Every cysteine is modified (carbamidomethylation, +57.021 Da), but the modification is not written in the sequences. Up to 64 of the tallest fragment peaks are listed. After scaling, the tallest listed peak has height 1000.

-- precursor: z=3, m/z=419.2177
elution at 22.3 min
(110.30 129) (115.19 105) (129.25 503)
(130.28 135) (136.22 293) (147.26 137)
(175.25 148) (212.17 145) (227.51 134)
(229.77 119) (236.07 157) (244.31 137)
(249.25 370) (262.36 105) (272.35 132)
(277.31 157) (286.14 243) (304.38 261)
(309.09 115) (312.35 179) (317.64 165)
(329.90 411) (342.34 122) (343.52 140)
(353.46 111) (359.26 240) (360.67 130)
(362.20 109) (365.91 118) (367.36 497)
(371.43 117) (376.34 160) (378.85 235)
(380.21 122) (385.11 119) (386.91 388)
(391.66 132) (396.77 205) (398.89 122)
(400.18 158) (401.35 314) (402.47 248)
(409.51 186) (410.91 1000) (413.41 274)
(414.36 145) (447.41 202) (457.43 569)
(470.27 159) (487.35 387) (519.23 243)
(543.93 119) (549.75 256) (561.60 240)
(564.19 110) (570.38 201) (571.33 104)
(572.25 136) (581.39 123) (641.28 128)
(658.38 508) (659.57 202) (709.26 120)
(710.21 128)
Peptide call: KVNQQPNANDK - almost certain
PTMs: none; Molecular formula: C51H86N18O19; Explained intensity: 18%; Backbone bonds with an ion: 7 of 10; Protein match: Ubiquitin carboxyl-terminal hydrolase 14 (Usp14, Q9JMA1); Position in protein: 381-391; Protein's organism: Mus musculus; Order not shown by the fragments: K1-N3, P6-N7
Interpreted peaks:
mz,ion
147.26,y1
262.36,y2
376.34,y3
447.41,y4
658.38,y6
329.90,y6(2+)
342.34,b3
470.27,b4
129.25,y1-H2O
659.57,y6 iso1

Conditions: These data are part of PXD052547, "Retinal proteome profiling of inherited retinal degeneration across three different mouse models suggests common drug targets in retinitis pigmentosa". The origin of the sample is Mus musculus. The study profiles the retinal proteome of three inherited retinal degeneration mouse models (rd10, RhoP23H/WT and Rpe65 knockout) against age- and sex-matched wild-type mice to find shared disease pathways and drug targets in retinitis pigmentosa. Cohorts were raised at two institutions and measured in three facilities with data-dependent or data-independent acquisition. The runs here are P23H heterozygous retinas from one data-dependent acquisition cohort. Sample conditions: material: retina; genotype: RhoP23H/WT heterozygous; health: retinitis pigmentosa model (autosomal dominant). Proteins were subjected to digestion with trypsin. MS2 spectra: HCD, acquired on Orbitrap Fusion Lumos. Expect fragment mass errors of up to 0.5 m/z.